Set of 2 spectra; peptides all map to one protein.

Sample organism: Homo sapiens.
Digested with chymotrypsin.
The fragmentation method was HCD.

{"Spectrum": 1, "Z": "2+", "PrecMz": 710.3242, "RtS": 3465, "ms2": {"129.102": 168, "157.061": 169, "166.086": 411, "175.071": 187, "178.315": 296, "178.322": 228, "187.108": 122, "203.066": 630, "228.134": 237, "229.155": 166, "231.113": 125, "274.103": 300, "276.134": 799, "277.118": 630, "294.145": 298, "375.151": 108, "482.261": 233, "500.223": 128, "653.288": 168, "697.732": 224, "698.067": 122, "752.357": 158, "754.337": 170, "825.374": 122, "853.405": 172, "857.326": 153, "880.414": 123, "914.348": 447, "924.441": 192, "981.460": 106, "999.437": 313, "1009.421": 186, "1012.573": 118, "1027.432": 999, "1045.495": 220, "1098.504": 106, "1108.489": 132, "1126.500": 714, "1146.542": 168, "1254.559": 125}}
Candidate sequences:
  SN(deam)ATTDEHGLVQF - very strong
Annotated peaks: 166.086 -> y1, 175.071 -> a2, 203.066 -> b2, 228.134 -> VQ internal, 274.103 -> b3, 276.134 -> y2-H2O, 277.118 -> y2-NH3, 294.145 -> y2, 375.151 -> b4, 857.326 -> b8, 914.348 -> b9, 999.437 -> a10, 1009.421 -> b10-H2O, 1027.432 -> b10, 1045.495 -> y9, 1098.504 -> a11, 1108.489 -> b11-H2O, 1126.500 -> b11, 1146.542 -> y10, 1254.559 -> b12

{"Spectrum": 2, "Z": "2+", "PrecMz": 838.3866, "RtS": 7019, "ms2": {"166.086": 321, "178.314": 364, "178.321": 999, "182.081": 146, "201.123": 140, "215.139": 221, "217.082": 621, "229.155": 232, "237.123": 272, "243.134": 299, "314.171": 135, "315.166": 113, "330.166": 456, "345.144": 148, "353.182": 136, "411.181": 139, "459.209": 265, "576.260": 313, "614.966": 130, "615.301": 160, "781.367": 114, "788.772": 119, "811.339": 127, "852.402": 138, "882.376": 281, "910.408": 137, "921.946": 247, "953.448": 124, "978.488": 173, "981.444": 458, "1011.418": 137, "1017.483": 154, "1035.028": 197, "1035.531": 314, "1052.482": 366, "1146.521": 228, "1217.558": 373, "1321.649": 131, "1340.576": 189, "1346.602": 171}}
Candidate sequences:
  TDLEAENDVLHCVAF - very strong
Annotated peaks: 166.086 -> y1, 217.082 -> b2, 237.123 -> y2, 314.171 -> LEA internal, 330.166 -> b3, 411.181 -> HCVA internal, 459.209 -> b4, 576.260 -> y5, 1017.483 -> y9, 1146.521 -> y10, 1217.558 -> y11, 1340.576 -> b12, 1346.602 -> y12

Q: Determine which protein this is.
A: Alpha-2-macroglobulin (A2M, P01023).

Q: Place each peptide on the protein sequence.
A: TDLEAENDVLHCVAF (75-89), SNATTDEHGLVQF (395-407).

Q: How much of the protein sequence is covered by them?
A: In residues: 28 of 1474, or 2%.